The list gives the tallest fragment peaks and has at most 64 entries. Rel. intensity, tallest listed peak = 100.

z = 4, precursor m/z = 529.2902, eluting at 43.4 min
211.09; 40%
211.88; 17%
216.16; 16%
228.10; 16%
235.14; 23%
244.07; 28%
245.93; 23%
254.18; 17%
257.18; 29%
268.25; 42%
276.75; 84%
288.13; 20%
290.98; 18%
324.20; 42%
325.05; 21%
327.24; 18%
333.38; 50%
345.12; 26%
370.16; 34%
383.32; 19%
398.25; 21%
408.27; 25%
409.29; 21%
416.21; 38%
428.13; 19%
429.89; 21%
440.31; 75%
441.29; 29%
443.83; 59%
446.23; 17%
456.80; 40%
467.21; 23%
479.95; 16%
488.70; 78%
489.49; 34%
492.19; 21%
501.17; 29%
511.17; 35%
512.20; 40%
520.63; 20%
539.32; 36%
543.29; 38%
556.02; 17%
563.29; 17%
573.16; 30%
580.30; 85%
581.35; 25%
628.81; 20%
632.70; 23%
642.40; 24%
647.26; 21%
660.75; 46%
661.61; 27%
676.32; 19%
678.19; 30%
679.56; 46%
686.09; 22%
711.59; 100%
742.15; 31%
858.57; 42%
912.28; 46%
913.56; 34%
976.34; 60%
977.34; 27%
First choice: KKPIIITGWTPHWM[Oxidation]FSR (prob. 0.99)
Modifications: oxidation on M14 | Formula: C101H152N26O22S | Monoisotopic mass: 2113.1295 Da | Share of listed intensity explained: 35% | Cleavages seen: 11 of 16 | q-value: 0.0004 | Protein match: Glycine betaine-binding protein OpuAC (opuAC, P46922) | Location: 85-101 | Neutral mass: 2113.132 Da
Peak identities:
211.09; 40% [?]
211.88; 17% [?]
216.16; 16% [?]
228.10; 16% [?]
235.14; 23% [?]
244.07; 28% [y2-H2O]
245.93; 23% [?]
254.18; 17% [?]
257.18; 29% [b2]
268.25; 42% [?]
276.75; 84% [?]
288.13; 20% [?]
290.98; 18% [?]
324.20; 42% [?]
325.05; 21% [?]
327.24; 18% [?]
333.38; 50% [?]
345.12; 26% [?]
370.16; 34% [?]
383.32; 19% [?]
398.25; 21% [?]
408.27; 25% [?]
409.29; 21% [?]
416.21; 38% [?]
428.13; 19% [?]
429.89; 21% [?]
440.31; 75% [y6 2+]
441.29; 29% [?]
443.83; 59% [?]
446.23; 17% [?]
456.80; 40% [?]
467.21; 23% [b4]
479.95; 16% [?]
488.70; 78% [y7 2+]
489.49; 34% [?]
492.19; 21% [?]
501.17; 29% [?]
511.17; 35% [?]
512.20; 40% [y12 3+]
520.63; 20% [?]
539.32; 36% [y8 2+]
543.29; 38% [?]
556.02; 17% [y4]
563.29; 17% [?]
573.16; 30% [?]
580.30; 85% [b5]
581.35; 25% [b5 isotope]
628.81; 20% [?]
632.70; 23% [y9 2+]
642.40; 24% [?]
647.26; 21% [?]
660.75; 46% [y10 2+]
661.61; 27% [?]
676.32; 19% [b6-NH3]
678.19; 30% [?]
679.56; 46% [?]
686.09; 22% [?]
711.59; 100% [y11 2+]
742.15; 31% [y5]
858.57; 42% [?]
912.28; 46% [?]
913.56; 34% [?]
976.34; 60% [y7]
977.34; 27% [y7 isotope]

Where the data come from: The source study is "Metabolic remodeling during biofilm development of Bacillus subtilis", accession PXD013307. Sampled organism(s): Bacillus subtilis subsp. subtilis NCIB 3610 = ATCC 6051 = DSM 10. The sample: strain: NCIB 3610; material: pellicle biofilm cells; time: 32 h. Protease used: trypsin. The technique used to fragment the peptides was HCD. Expect fragment mass errors of up to 0.5 m/z.